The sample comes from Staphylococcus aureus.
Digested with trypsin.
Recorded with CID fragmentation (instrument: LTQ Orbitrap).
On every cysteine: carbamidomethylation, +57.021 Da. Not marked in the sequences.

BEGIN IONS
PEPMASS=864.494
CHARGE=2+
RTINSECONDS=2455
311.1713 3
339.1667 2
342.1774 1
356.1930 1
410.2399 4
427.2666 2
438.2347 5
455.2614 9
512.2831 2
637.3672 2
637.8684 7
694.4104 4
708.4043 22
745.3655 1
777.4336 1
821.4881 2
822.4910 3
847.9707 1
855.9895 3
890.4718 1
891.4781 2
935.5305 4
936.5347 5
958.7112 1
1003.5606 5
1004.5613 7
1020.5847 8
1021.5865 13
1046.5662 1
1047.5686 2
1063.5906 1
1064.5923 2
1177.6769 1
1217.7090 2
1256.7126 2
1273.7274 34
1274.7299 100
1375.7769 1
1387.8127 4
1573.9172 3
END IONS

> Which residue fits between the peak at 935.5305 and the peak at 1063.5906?
The gap equals 128.0601 and corresponds to glutamine (Q), which has a residue mass of 128.0586.

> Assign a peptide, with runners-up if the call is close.
- VGNALPLQNIPVGTVVH [very high]

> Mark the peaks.
512.2831 is y5; 708.4043 is y7; 821.4881 is y8; 935.5305 is y9; 1063.5906 is y10; 637.3672 is y12^2; 342.1774 is b4; 455.2614 is b5; 1020.5847 is b10; 1273.7274 is b13; 1046.5662 is y10-17; 438.2347 is b5-17; 890.4718 is b9-17; 1003.5606 is b10-17; 427.2666 is a5; 356.1930 is internal LQN; 1047.5686 is y10-17 isotope

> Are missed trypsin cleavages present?
None were missed.